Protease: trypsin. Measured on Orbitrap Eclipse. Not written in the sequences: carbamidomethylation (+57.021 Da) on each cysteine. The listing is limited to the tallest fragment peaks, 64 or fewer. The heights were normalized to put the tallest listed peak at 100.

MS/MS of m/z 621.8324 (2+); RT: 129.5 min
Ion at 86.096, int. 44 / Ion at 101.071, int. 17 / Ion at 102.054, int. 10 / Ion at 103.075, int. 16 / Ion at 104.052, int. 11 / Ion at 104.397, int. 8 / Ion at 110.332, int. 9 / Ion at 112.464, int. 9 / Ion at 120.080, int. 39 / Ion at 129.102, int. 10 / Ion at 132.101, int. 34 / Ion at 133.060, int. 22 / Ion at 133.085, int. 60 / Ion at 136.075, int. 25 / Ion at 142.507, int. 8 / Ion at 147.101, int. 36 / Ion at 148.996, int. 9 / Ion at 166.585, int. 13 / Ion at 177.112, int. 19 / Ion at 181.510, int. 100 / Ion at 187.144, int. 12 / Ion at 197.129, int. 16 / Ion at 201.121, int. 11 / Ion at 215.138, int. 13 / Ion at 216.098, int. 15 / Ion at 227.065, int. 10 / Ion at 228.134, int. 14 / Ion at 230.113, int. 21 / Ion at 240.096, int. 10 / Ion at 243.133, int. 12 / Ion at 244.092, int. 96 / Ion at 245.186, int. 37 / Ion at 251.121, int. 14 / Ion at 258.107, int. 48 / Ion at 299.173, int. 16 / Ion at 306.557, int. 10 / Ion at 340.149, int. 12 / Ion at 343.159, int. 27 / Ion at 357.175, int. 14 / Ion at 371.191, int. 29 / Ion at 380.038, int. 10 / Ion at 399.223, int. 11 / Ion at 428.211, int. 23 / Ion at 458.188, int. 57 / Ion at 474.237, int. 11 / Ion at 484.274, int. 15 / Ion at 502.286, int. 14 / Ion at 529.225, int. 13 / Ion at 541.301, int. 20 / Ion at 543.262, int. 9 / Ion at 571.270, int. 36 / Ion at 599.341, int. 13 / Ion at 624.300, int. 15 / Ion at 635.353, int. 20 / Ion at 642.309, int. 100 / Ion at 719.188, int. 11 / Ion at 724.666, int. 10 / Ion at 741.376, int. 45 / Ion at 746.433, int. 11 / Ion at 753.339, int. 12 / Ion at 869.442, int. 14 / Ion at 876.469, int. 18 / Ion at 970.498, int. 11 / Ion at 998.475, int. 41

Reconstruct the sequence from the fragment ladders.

The precursor ion (m/z 621.8324, charge 2+) has a neutral mass of 1241.650 Da.

y series, reading in from the C-terminus, initial value water plus a proton (19.018):
y1 132.101: +113.083 = L/I
y2 245.186: +113.085 = L/I
y4 502.286: +257.100 = a gap that may be A + W, or C(+57.02) + P, or E + Q (this step gives no order)
What remains between the final y ion and the whole peptide (MH+)? 740.37 = unidentified residues

With a proton (1.007) as the starting point, the b ladder from the N-terminus reads:
b2 244.092: +243.085 = a gap that may be D + Q, or E + N, or G + W (this step gives no order)
b3 343.159: +99.067 = V
b4 458.188: +115.029 = D
b5 571.270: +113.082 = L/I
b6 642.309: +71.039 = A
b7 741.376: +99.067 = V
b8 869.442: +128.066 = Q
b9 998.475: +129.033 = E
Subtract the last b ion from the whole peptide (MH+, less water): 226.17 = a mass that would fit L/I + L/I

What the steps support is {243.085}VDLAVQELL; they leave the rest open. Each L may be isoleucine.

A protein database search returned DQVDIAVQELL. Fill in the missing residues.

- DQ: calculated 243.086, observed 243.085
The whole peptide comes to 1241.650 Da, against 1241.650 measured.

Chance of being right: 0.99
What each peak is: 86.096 (immonium L/I) | 101.071 (immonium Q) | 102.054 (immonium E) | 132.101 (y1) | 215.138 (int(EL-CO)) | 216.098 (a2) | 227.065 (b2-NH3) | 228.134 (int(QV)) | 230.113 (int(QE-CO)) | 240.096 (int(QE-H2O)) | 243.133 (int(EL)) | 244.092 (b2) | 245.186 (y2) | 258.107 (int(QE)) | 299.173 (int(AVQ)) | 343.159 (b3) | 357.175 (int(VQE)) | 371.191 (int(QEL)) | 399.223 (int(VDIA)) | 428.211 (int(AVQE)) | 458.188 (b4) | 484.274 (y4-H2O) | 502.286 (y4) | 571.270 (b5) | 624.300 (b6-H2O) | 642.309 (b6) | 741.376 (b7) | 869.442 (b8) | 998.475 (b9)